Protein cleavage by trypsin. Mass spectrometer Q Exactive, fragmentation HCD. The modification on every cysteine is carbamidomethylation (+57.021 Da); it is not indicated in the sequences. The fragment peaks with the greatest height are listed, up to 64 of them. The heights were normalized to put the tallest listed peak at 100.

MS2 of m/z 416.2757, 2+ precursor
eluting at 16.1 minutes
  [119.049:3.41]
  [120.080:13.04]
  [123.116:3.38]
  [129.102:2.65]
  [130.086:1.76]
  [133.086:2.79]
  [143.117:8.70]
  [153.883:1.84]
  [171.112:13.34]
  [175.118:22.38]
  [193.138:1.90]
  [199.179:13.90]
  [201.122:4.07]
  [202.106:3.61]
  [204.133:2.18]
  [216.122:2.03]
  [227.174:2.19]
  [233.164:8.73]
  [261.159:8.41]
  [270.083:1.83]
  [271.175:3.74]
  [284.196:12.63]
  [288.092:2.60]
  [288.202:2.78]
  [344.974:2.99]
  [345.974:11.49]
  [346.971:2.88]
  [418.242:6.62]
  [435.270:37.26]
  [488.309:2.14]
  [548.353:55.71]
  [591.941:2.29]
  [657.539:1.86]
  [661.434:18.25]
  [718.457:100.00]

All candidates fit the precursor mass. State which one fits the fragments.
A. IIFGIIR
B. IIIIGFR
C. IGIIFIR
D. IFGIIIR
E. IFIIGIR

(C)

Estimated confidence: 99%
Fragment annotation:
120.080: immonium F
143.117: a2
171.112: b2
175.118: y1
199.179: int II-CO
227.174: int II
233.164: int IF-CO
261.159: int IF
271.175: y2-NH3
284.196: b3
288.202: y2
418.242: y3-NH3
435.270: y3
548.353: y4
661.434: y5
718.457: y6